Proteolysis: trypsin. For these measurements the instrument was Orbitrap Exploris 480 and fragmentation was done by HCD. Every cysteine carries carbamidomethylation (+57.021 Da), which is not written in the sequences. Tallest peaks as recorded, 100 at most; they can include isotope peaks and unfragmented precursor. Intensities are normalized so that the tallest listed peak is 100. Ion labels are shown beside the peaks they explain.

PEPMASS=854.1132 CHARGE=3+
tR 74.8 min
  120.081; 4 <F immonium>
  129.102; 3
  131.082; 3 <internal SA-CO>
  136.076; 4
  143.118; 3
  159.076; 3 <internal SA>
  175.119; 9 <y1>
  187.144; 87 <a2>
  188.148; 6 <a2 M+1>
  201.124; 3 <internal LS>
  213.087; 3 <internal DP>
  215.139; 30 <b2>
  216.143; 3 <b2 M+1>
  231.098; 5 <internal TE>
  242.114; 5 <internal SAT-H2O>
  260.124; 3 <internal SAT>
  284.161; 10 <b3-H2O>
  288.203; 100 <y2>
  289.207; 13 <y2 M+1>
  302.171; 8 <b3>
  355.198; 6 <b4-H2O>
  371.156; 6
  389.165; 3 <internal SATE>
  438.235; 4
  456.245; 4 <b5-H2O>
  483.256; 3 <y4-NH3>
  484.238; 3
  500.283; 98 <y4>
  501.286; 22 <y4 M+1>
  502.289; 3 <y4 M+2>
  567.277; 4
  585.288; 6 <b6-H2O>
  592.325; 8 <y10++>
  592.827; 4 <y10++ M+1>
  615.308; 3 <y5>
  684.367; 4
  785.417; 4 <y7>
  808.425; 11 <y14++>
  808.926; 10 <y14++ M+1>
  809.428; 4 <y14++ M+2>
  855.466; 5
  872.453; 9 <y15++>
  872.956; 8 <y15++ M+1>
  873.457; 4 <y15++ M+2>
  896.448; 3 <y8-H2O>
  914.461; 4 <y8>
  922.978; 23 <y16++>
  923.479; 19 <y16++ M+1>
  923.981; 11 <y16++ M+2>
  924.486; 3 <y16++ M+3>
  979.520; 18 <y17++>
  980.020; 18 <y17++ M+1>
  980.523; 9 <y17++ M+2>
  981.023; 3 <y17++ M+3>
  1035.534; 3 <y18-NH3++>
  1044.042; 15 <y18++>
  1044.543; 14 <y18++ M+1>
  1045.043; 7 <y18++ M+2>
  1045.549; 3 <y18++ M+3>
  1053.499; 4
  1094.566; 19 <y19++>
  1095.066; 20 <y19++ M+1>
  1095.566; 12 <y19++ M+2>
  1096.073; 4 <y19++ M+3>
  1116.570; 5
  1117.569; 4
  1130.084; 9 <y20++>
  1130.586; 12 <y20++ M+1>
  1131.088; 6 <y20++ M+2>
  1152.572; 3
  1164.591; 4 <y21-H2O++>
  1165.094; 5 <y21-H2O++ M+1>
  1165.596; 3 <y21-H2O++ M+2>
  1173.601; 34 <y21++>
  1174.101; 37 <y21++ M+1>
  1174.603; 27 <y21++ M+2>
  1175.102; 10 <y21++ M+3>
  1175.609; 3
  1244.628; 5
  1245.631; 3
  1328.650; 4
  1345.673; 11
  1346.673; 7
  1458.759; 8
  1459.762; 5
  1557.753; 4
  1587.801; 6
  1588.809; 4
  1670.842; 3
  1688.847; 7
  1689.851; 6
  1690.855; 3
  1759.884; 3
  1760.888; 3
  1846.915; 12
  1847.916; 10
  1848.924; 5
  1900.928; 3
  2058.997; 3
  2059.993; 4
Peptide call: TLSATELTQGFLDRIEAVDPDIR - very strong, 99%
Modified residues: none
Molecular formula: C111H182N30O39
Theoretical neutral mass: 2559.3180 Da
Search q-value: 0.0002
Precursor neutral mass: 2559.318 Da